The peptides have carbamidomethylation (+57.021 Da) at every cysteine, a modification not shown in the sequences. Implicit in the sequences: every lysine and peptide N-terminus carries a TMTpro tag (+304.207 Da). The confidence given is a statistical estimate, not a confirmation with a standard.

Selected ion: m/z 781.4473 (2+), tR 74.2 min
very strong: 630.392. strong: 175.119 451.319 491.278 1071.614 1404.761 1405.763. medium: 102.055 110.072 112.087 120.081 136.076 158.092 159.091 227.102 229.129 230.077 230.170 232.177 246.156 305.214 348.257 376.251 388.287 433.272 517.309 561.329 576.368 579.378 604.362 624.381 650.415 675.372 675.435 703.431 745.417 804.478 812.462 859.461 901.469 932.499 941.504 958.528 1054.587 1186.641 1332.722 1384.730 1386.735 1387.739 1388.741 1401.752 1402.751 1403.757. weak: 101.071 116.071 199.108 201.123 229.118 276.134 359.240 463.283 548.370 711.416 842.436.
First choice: ADLVNN[Deamidated]LGTIAR
Est. probability: 99%
Calculated monoisotopic mass: 1560.8796 Da | Error: +0.3 ppm | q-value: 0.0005 | Neutral mass: 1560.880 Da | Residues whose order the peaks leave open: G8-T9
Interpreted peaks: 112.09 immonium R-NH3 | 158.09 y_1-NH3 | 175.12 y_1 | 201.12 DL-CO internal | 229.12 DL internal | 229.13 y_2-NH3 | 230.08 NN[Deamidated] internal | 246.16 y_2 | 305.21 whole tag | 348.26 a_1 | 359.24 y_3 | 376.25 b_1 | 463.28 a_2 | 491.28 b_2 | 517.31 y_5 | 576.37 a_3 | 604.36 b_3 | 630.39 y_6 | 675.44 a_4 | 703.43 b_4 | 745.42 y_7 | 842.44 y_8-NH3 | 859.46 y_8 | 932.50 b_6 | 941.50 y_9-NH3 | 958.53 y_9 | 1054.59 y_10-NH3 | 1071.61 y_10 | 1186.64 y_11

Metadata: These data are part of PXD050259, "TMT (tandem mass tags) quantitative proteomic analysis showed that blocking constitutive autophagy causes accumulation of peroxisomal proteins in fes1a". Source organism: Arabidopsis thaliana. The proteins underwent trypsin digestion. Instrument used: Q Exactive HF. Fragmentation used: HCD.